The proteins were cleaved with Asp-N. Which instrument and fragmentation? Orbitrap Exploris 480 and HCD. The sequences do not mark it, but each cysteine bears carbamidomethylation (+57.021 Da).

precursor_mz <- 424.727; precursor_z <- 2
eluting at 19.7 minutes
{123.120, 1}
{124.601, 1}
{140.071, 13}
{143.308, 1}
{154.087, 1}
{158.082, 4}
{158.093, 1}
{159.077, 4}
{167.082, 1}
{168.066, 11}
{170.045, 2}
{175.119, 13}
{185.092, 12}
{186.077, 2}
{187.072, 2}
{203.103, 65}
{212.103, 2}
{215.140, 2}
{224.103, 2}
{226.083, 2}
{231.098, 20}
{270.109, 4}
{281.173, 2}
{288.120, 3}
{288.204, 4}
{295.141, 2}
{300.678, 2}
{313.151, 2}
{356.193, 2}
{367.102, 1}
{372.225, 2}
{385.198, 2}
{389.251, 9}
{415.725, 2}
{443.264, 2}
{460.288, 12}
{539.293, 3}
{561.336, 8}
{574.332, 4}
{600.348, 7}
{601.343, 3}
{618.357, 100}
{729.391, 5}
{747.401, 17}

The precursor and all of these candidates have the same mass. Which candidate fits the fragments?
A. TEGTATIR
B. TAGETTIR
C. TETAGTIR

A fits best.

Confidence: 99%
Labelled peaks: [(158.093, "y1-NH3+"), (159.077, "internal GT"), (175.119, "y1+"), (187.072, "internal EG"), (203.103, "a2+"), (215.140, "internal TI"), (231.098, "b2+"), (270.109, "b3-H2O+"), (281.173, "y5++"), (288.120, "b3+"), (288.204, "y2+"), (300.678, "y6-H2O++"), (372.225, "y3-NH3+"), (389.251, "y3+"), (415.725, "p-H2O++"), (443.264, "y4-NH3+"), (460.288, "y4+"), (561.336, "y5+"), (600.348, "y6-H2O+"), (618.357, "y6+"), (729.391, "y7-H2O+"), (747.401, "y7+")]